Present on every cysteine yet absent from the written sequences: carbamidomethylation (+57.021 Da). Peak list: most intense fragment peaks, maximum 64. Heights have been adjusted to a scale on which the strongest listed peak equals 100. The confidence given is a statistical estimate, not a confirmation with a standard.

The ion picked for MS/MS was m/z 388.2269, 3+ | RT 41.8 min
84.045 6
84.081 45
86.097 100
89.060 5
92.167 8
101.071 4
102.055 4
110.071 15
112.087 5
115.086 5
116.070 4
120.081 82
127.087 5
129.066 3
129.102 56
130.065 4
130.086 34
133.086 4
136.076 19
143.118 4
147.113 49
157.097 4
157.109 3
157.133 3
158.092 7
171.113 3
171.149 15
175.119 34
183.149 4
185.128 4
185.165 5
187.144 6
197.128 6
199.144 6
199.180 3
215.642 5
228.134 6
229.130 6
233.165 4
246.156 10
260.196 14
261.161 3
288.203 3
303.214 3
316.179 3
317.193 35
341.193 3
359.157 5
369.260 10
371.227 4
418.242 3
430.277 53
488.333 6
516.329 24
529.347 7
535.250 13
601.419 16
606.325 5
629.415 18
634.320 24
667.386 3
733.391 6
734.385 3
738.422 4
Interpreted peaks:
175.119 y1 +R
246.156 y2 +A
317.193 y3 +A
430.277 y4 +L
215.642 y4++
529.347 y5 +V
535.250 b5
634.320 b6 +V
733.391 b7 +V
157.109 y1-H2O
158.092 y1-NH3
229.130 y2-NH3
606.325 a6
157.133 int LA-CO
171.149 int VV-CO
185.128 int LA
199.144 int VV
359.157 int SGDV
84.081 imm K-NH3
86.097 imm L/I
112.087 imm R-NH3
120.081 imm F
Peptide call: KFSGDVVLAAR (prob. 0.99)
Modifications: none | Theoretical neutral mass: 1161.6506 Da | Intensity explained: 55% | Cleavages seen: 6 of 10 | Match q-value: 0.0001 | Protein match: Carbonyl reductase [NADPH] 1 (Cbr1, P48758) | Position in protein: 28-38 | Protein's organism: Mus musculus | Order not shown by the fragments: K1-D5

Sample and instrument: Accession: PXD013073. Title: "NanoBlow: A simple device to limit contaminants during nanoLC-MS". Species: Mus musculus. The protein sample was treated with trypsin for digestion. Data were collected with HCD fragmentation on Q Exactive.